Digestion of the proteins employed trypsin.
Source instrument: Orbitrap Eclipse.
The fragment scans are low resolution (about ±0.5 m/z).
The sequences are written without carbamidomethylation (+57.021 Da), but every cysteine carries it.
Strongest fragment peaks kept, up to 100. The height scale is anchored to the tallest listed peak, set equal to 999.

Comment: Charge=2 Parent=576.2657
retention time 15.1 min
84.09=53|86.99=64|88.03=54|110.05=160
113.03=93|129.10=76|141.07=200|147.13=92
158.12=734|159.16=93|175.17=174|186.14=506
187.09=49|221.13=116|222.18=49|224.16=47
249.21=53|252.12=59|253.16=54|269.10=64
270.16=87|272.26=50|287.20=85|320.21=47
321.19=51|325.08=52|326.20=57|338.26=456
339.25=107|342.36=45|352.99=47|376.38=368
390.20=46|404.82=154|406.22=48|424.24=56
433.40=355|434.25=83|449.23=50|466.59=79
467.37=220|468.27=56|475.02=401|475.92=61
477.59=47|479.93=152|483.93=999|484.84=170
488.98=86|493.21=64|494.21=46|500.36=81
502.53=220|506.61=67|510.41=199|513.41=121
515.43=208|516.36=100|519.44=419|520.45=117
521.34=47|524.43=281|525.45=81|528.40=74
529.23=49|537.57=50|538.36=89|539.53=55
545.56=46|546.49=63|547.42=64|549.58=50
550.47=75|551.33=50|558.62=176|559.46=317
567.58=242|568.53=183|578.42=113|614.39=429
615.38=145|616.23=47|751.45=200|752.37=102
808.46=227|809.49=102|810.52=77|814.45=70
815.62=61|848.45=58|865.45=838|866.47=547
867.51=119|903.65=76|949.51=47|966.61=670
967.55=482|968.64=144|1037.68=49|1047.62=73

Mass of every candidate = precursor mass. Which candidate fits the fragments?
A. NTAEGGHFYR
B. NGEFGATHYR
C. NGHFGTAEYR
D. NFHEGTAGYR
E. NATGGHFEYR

E
Matched b and y ions per candidate: 11 for A, 8 for B, 11 for C, 9 for D and 19 for E.

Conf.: 0.99
Annotated peaks: 483.93 = y8++; 865.45 = y7; 158.12 = a2; 966.61 = y8; 866.47 = y7 M+1; 186.14 = b2; 967.55 = y8 M+1; 338.26 = y2; 614.39 = y4; 519.44 = y9++; 376.38 = y5++; 433.40 = y7++; 567.58 = p-H2O++; 808.46 = y6; 467.37 = y3; 751.45 = y5; 175.17 = y1; 110.05 = immonium H; 404.82 = y6++; 615.38 = y4 M+1; 752.37 = y5 M+1; 809.49 = y6 M+1; 538.36 = b6; 270.16 = b3-NH3; 287.20 = b3; 814.45 = b8; 848.45 = y7-NH3; 326.20 = b4-H2O; 468.27 = y3 M+1; 321.19 = y2-NH3; 449.23 = y3-H2O; 1037.68 = y9; 320.21 = y2-H2O